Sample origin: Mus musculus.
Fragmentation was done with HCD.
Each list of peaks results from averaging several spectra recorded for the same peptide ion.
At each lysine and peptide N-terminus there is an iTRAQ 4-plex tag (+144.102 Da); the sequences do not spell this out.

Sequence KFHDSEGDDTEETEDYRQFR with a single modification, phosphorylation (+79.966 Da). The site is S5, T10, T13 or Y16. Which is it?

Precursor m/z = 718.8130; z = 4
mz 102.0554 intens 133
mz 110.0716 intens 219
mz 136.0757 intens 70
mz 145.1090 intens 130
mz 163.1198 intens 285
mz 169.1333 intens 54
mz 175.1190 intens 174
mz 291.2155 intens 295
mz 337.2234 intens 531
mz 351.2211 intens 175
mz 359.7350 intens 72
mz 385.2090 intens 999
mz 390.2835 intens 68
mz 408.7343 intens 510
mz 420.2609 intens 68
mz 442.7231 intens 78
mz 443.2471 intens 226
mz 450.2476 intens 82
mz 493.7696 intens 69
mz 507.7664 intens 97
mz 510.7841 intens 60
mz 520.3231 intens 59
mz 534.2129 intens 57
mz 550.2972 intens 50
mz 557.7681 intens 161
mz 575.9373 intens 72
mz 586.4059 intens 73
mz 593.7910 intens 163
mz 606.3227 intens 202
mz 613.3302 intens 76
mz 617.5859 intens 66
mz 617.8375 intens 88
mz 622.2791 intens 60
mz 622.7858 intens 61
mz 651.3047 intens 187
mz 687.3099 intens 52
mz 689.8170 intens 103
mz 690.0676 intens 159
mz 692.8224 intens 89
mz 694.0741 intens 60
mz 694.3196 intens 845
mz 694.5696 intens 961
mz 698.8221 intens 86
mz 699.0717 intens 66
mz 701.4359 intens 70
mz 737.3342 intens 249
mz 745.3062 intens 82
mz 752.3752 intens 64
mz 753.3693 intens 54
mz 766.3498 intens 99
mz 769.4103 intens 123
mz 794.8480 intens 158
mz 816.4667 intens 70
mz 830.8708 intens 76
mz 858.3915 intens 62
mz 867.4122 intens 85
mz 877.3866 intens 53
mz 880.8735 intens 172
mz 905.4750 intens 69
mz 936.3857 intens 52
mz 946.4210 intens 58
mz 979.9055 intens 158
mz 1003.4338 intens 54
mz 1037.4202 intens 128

The modification must be on S5, not on T10, to fit y11^2+ at 737.3342, y12^2+ at 794.8480 and y14^2+ at 880.8735. The signal assigned to y8^2+ at 557.7681, y11^2+ at 737.3342 and y14^2+ at 880.8735 is compatible with S5 and not with T13. Supporting ion data: y5^2+ at 385.2090, y11^2+ at 737.3342 and y14^2+ at 880.8735. Fit: S5, not Y16. Assigned site S5: KFHDS[+79.9663]EGDDTEETEDYRQFR.

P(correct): 99%
Peak labels: Imm-E = 102.0554, Imm-H = 110.0716, Imm-Y = 136.0757, intact tag = 145.1090, y1 = 175.1190, b3^2+ = 351.2211, y5^2+ = 385.2090, b4^2+ = 408.7343, y6^2+ = 442.7231, b5-98^2+ = 443.2471, y3 = 450.2476, b6-98^2+ = 507.7664, y8^2+ = 557.7681, b8-98^2+ = 593.7910, b9-98^2+ = 651.3047, prec-98^4+ = 694.3196, prec-98^4+ isotope = 694.5696, b3 = 701.4359, y11^2+ = 737.3342, b11-98^2+ = 766.3498, y5 = 769.4103, y12^2+ = 794.8480, b4 = 816.4667, b12-98^2+ = 830.8708, y6-17 = 867.4122, y14^2+ = 880.8735, y15-18^2+ = 936.3857, y16-98^2+ = 979.9055, b15-98^2+ = 1003.4338, y17-98^2+ = 1037.4202